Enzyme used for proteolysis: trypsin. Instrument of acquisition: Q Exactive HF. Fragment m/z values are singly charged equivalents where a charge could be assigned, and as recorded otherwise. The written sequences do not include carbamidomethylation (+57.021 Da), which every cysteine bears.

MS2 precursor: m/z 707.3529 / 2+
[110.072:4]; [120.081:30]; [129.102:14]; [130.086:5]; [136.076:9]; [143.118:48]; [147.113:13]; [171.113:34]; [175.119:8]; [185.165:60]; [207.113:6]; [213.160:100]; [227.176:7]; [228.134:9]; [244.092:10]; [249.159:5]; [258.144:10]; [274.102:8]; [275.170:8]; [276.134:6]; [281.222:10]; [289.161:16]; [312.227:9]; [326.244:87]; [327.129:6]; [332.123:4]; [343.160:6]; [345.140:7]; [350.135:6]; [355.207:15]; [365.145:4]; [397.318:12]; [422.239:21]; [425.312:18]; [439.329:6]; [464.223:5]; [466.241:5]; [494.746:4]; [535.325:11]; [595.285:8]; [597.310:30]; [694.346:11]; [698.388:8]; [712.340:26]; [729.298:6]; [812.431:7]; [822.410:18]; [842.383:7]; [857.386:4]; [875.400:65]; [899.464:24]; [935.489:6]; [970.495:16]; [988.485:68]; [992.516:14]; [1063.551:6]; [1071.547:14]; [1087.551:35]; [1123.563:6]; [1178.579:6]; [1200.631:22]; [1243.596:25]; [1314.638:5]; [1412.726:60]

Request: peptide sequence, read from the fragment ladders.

From precursor m/z 707.3529 and charge 2+, the neutral mass comes to 1412.691 Da.

y-ion ladder, read starting at the C-terminus, from H2O plus a proton (19.018):
y1 147.113: +128.095 = K
y2 275.170: +128.057 = Q
y3 422.239: +147.069 = F
y4 535.325: +113.086 = L/I
y5 698.388: +163.063 = Y
y6 812.431: +114.043 = N
y7 899.464: +87.033 = S
y8 970.495: +71.031 = A
y9 1071.547: +101.052 = T
y11 1243.596: +172.049 = a gap consistent with D + G
y12 1314.638: +71.042 = A
Delta (MH+ - last y): 99.06 = V

b series from the N-terminal end, starting value H+ (1.007):
b2 171.113: +170.106 = a gap consistent with A + V, or G + L/I
b3 228.134: +57.021 = G
b4 343.160: +115.026 = D

We match the spectrum to VAGDTASNYLFQK, calculated mass 1412.694 Da. Telling L from I takes more than these masses.

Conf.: very strong, 99%
Ion assignments: 147.11 y_1+, 275.17 y_2+, 422.24 y_3+, 535.33 y_4+, 698.39 y_5+, 812.43 y_6+, 899.46 y_7+, 970.50 y_8+, 1071.55 y_9+, 1243.60 y_11+, 1314.64 y_12+, 171.11 b_2+, 228.13 b_3+, 343.16 b_4+, 129.10 y_1-H2O+, 130.09 y_1-NH3+, 258.14 y_2-NH3+, 143.12 a_2+, 244.09 int(AGD), 274.10 int(GDT), 345.14 int(AGDT), 365.15 int(SNY), 120.08 immonium F, 136.08 immonium Y